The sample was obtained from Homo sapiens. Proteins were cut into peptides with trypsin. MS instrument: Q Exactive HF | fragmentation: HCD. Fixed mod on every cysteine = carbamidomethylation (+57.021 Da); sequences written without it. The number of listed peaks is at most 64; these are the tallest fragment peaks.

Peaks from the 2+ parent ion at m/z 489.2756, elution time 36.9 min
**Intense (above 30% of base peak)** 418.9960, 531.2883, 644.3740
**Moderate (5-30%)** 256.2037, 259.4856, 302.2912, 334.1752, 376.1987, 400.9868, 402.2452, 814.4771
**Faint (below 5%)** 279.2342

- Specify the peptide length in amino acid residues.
  7 amino acid residues.

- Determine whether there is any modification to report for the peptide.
  Yes, the following: acetylation on K2.

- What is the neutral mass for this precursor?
  (m/z − 1.00728) × 2 = 976.537 Da.

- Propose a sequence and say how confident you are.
  YK[Acetyl]IENIR 0.99

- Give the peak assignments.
  402.2452 -> y3; 531.2883 -> y4; 644.3740 -> y5; 814.4771 -> y6; 334.1752 -> b2

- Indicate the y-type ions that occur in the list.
  y3, y4, y5 and y6.